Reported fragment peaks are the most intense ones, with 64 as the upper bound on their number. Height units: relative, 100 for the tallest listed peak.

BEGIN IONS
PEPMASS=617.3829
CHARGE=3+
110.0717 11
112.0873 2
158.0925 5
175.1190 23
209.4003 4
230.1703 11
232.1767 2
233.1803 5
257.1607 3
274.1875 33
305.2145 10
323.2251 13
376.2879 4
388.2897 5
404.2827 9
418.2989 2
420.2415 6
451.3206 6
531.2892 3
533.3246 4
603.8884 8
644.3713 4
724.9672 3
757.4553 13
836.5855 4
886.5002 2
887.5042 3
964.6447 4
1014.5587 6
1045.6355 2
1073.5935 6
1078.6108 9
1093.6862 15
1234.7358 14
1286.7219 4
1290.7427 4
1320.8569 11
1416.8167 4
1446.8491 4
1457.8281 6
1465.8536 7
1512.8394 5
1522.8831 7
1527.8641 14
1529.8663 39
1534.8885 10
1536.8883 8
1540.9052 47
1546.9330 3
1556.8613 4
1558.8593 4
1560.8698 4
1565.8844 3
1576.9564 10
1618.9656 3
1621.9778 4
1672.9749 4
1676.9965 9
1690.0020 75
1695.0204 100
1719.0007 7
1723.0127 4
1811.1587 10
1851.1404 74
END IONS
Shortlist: {"[TMTpro]-VK[TMTpro]QELLQEVR": "confident"}
Mods: a TMTpro tag on the N-terminus and a TMTpro tag on K2
Formula: C70[13C]14H146N18[15N]4O23
Theoretical neutral mass: 1849.1282 Da
Mass error: -0.7 ppm
Intensity explained: 22%
Cleavages seen: 8 of 9
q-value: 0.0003
From protein: Vasodilator-stimulated phosphoprotein (VASP, A0A9F5IV05)
Protein's organism: Python bivittatus
Order not fixed by the main ion series: Q7-E8
Fragment ions: 274.1875 [y2] | 175.1190 [y1] | 1093.6862 [b4] | 757.4553 [y6] | 305.2145 [whole tag] | 1576.9564 [b8] | 404.2827 [b1] | 603.8884 [b5++] | 1014.5587 [y8] | 158.0925 [y1-NH3] | 376.2879 [a1] | 836.5855 [b2] | 1446.8491 [y9] | 964.6447 [b3] | 644.3713 [y5] | 531.2892 [y4] | 257.1607 [y2-NH3] | 112.0873 [immonium R-NH3] | 886.5002 [y7]

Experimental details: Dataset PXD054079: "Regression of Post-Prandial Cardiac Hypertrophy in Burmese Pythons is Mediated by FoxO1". The sample derives from Python bivittatus. Conditions of this sample: material: heart ventricle tissue; mixed: pooled feeding timepoints (TMT multiplex). Proteins were cut into peptides with trypsin. The spectra were recorded on Q Exactive HF-X. Where isotope peaks gave a fragment's charge, it was converted to its singly charged m/z.